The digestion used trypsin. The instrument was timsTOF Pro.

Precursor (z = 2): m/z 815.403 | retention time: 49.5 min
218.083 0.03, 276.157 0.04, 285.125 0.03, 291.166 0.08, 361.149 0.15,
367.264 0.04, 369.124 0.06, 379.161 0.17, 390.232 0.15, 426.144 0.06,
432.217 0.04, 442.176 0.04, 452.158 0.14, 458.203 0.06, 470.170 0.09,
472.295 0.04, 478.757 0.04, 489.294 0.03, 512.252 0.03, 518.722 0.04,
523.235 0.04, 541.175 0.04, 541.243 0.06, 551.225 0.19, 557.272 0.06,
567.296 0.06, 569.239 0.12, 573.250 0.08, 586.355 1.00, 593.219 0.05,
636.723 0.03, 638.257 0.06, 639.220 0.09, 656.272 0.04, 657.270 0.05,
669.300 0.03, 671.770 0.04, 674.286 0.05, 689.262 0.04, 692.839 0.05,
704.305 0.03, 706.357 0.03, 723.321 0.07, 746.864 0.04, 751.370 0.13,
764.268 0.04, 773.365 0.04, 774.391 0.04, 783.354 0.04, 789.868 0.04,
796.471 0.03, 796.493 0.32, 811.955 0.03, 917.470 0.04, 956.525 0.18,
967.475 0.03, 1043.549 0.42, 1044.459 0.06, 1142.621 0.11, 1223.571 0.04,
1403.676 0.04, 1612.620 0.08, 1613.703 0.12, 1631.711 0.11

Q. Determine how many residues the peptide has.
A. Number of residues: 15.

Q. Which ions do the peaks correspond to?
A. 291.17 = y(3) +SGK, 390.23 = y(4) +V, 489.29 = y(5) +V, 586.36 = y(6) +P, 796.49 = y(8) +PI, 956.53 = y(9) +C(+57.02), 478.76 = y(9)++, 1043.55 = y(10) +S, 1142.62 = y(11) +V, 1403.68 = y(13) +C(+57.02)T, 674.29 = b(6), 1044.46 = b(9) +C(+57.02)PI, 369.12 = b(3)-H2O, 470.17 = b(4)-H2O, 569.24 = b(5)-H2O, 656.27 = b(6)-H2O, 458.20 = int. PC(+57.02)TV

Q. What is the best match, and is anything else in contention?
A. EPC(+57.02)TVSC(+57.02)PIPVVSGK
Confidence: firm, 99%
Alternatives: none in contention

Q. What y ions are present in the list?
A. y3, y4, y5, y6, y8, y9, y10, y11 and y13.

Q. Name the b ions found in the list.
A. b6 and b9.

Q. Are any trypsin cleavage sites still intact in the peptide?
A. No.